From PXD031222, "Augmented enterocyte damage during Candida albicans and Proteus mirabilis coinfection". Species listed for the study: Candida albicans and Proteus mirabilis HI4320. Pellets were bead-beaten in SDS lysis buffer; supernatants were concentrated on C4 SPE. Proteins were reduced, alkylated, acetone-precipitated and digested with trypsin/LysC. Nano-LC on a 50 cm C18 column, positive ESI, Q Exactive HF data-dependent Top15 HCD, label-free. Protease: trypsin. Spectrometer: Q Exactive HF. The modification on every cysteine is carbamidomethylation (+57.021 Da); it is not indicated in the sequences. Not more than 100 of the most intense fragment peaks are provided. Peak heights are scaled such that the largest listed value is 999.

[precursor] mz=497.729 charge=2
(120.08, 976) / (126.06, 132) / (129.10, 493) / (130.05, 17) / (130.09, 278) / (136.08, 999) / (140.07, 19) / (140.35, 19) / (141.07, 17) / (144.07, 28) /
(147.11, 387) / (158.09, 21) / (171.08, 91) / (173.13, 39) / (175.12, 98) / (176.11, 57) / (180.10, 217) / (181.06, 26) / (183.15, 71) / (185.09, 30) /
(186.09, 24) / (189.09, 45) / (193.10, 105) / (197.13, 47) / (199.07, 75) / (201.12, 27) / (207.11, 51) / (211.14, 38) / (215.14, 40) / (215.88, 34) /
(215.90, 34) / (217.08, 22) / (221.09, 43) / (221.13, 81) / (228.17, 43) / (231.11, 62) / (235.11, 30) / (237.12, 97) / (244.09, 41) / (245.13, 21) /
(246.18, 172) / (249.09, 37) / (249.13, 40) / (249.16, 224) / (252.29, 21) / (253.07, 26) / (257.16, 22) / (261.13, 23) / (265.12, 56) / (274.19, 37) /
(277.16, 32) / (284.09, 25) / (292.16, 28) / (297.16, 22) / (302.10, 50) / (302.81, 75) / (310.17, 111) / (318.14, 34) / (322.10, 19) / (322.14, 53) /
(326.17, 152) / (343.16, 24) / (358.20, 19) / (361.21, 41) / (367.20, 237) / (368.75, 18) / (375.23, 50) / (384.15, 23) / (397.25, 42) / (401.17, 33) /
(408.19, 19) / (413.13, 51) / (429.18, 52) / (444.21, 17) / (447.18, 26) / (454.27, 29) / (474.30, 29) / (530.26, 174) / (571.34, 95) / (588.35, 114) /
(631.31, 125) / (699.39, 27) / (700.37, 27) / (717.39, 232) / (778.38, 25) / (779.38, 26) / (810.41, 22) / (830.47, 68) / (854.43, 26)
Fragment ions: y1 147.11, y2 310.17, y3 367.20, y4 530.26, y5 631.31, y6 778.38, b2 217.08, y1-H2O 129.10, y1-NH3 130.09, y2-H2O 292.16, b2-H2O 199.07, b4-H2O 447.18, a2 189.09, internal YG-CO 193.10, internal SF-CO 207.11, internal YG 221.09, internal FT-CO 221.13, internal FT-H2O 231.11, internal SF 235.11, internal TY-CO 237.12, internal FT 249.13, internal TY 265.12, internal TYG 322.14, internal YGY 384.15, immonium F 120.08, immonium Y 136.08
Possible sequences:
1. ESFTYGYK - almost certain, 99%
Mods: none; Formula: C47H63N9O15; Calculated monoisotopic mass: 993.4444 Da; From protein: Exported amino acid deaminase (PMI2149, B4F1F9); Location: 324-331; Precursor neutral mass: 993.443 Da
Another precursor seems to contribute: YLENVTVR (2+, m/z 497.27): y1 175.12, y2 274.19, b2 277.16, y3 375.23, y5 588.35, y6 717.39, y7 830.47